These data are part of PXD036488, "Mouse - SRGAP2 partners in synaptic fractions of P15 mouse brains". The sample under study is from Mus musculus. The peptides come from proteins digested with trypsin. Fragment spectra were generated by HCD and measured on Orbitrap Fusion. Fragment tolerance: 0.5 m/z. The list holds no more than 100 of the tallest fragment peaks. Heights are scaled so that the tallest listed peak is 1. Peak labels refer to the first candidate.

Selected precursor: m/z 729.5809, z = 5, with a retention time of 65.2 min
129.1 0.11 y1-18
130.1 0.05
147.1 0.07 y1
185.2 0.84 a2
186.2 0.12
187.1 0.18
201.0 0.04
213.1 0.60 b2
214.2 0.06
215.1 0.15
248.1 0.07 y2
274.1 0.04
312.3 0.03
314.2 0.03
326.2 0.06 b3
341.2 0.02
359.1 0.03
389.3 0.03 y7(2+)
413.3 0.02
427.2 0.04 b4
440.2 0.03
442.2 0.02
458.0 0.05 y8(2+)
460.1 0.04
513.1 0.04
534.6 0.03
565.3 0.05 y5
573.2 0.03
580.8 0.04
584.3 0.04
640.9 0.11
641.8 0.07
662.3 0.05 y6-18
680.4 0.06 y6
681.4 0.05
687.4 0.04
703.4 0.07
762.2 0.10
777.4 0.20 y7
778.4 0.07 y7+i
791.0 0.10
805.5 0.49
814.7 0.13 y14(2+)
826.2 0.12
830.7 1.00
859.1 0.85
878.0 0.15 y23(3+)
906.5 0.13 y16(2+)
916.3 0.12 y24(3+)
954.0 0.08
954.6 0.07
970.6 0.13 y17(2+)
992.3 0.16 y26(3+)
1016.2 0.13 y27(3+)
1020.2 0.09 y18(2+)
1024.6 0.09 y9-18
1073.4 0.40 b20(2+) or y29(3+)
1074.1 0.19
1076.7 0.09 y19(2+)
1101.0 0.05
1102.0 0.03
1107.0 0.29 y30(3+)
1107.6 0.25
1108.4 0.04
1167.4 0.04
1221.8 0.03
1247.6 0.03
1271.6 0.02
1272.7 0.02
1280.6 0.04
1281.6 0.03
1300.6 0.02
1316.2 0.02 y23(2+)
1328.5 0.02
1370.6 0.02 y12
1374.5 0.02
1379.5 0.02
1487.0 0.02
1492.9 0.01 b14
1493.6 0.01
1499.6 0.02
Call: IVITGDADIDHDQVLVQAIKEAKEQHPDMSVTK
Match probability: 0.99
Other contenders: none
Chemical formula: C157H259N43O54S; Mass error: +3.2 ppm; Intensity explained: 46%; Bonds covered: 19 of 32; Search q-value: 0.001; Source protein: Protein 4.1 (Epb41, P48193); Location: 814-846; Organism: Mus musculus; Neutral mass: 3642.868 Da